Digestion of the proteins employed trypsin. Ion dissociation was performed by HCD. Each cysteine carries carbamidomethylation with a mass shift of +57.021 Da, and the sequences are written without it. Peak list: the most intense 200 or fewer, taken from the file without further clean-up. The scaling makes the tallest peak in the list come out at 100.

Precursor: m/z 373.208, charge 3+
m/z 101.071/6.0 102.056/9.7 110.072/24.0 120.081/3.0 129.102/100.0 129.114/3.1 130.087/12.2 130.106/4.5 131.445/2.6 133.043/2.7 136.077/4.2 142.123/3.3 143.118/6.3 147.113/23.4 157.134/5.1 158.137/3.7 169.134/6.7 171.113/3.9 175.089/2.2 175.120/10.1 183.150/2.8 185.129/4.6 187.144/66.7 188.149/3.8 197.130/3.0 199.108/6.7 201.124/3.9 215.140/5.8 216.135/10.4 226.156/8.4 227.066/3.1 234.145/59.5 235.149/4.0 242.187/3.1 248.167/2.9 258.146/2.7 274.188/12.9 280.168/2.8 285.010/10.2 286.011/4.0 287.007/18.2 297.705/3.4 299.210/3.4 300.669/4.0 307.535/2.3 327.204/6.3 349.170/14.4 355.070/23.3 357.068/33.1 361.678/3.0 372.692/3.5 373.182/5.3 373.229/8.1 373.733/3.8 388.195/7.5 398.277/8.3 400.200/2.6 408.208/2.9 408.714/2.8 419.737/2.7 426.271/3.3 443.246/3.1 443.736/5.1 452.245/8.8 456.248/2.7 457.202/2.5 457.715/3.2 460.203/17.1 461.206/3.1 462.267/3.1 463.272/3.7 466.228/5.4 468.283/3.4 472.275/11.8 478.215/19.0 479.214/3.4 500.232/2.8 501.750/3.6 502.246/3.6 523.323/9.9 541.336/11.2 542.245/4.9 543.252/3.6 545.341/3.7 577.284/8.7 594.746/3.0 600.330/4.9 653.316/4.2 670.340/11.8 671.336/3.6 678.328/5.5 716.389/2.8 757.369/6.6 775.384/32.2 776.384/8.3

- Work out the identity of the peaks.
  147.11 is y1 +K; 234.15 is y2 +S; 349.17 is y3 +D; 175.09 is y3++; 478.22 is y4 +E; 577.28 is y5 +V; 678.33 is y6 +T; 775.38 is y7 +P; 388.20 is y7++; 452.25 is y8++ +K; 215.14 is b2 +TI; 541.34 is b5 +KPT; 129.10 is y1-H2O; 130.09 is y1-NH3; 216.14 is y2-H2O; 460.20 is y4-H2O; 757.37 is y7-H2O; 197.13 is b2-H2O; 523.32 is b5-H2O; 187.14 is a2; 171.11 is int. PT-CO; 199.11 is int. PT; 201.12 is int. TV; 226.16 is int. KP; 242.19 is int. IK; 327.20 is int. KPT; 426.27 is int. KPTV; 542.25 is int. PTVED; 102.06 is imm. E; 130.11 is y1-H2O M+1; 188.15 is a2 M+1; 235.15 is y2 M+1; 461.21 is y4-H2O M+1; 543.25 is int. PTVED M+1; 776.38 is y7 M+1

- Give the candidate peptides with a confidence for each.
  {"TIKPTVEDSK": "99%"}

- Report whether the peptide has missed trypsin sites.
  Missed cleavages: none.

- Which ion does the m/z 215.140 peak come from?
  What appears at m/z 215.140 is b2, namely the first 2 residues (TI), charge 1+.

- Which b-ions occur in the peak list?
  b2 and b5.

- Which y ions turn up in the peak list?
  y1, y2, y3, y4, y5, y6, y7 and y8.